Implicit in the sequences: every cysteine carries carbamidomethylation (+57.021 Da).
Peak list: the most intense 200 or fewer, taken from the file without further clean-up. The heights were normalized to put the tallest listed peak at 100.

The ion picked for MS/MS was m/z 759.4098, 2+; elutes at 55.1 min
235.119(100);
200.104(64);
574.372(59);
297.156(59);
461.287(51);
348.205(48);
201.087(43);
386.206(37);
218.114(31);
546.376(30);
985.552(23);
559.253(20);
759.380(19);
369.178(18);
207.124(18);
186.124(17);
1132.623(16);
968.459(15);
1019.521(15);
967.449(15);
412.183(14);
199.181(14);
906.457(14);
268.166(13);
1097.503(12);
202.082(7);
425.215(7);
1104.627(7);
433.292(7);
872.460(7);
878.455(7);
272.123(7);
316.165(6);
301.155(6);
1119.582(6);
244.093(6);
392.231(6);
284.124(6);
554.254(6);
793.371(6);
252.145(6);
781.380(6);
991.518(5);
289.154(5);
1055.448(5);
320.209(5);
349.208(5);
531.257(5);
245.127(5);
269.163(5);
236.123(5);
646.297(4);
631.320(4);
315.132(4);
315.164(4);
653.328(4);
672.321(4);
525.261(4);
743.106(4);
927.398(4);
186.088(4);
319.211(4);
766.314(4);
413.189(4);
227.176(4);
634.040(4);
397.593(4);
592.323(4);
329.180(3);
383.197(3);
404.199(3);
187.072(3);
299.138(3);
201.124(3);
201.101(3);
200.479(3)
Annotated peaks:
* 199.181 = a2+
* 200.104 = y2-H2O+
* 201.087 = y2-NH3+
* 218.114 = y2+
* 227.176 = b2+
* 272.123 = y3-NH3+
* 284.124 = internal PAD
* 289.154 = y3+
* 297.156 = internal PAQ
* 315.132 = internal ADQ
* 316.165 = internal FPA
* 348.205 = internal LPH
* 349.208 = internal LPH isotope
* 369.178 = y4-NH3+
* 386.206 = y4+
* 412.183 = internal PADQ
* 413.189 = internal PADQ isotope
* 433.292 = a4+
* 461.287 = b4+
* 546.376 = a5+
* 559.253 = internal PADQF
* 574.372 = b5+
* 631.320 = internal PHIPAD
* 985.552 = b9+
* 1104.627 = a10+
* 1132.623 = b10+
Candidates, best first:
#1 LLPHIPADQFPAQA | 99%
Modified residues: none; Theoretical neutral mass: 1516.8038 Da; Precursor error: +0.8 ppm; Intensity explained: 58%; Measured neutral mass: 1516.805 Da; Cleavage: one end was not made by the enzyme

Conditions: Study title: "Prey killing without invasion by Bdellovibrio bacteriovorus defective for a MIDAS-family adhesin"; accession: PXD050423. Proteomics of empty E. coli prey bdelloplasts left after predation by a Bdellovibrio bacteriovorus mutant lacking the MIDAS adhesin gene bd0875. The aim was to show that predator proteins secreted during failed invasion remain in the dead prey. A single enriched sample was analysed. Sample details: organism: Escherichia coli prey with Bdellovibrio bacteriovorus predator; strain: B. bacteriovorus HD100 Δbd0875 on E. coli S17-1; material: empty bdelloplasts enriched by Percoll gradient; genotype: predator deletion of bd0875 (MIDAS adhesin). Digested with trypsin. Instrument = Q Exactive; fragmentation = HCD.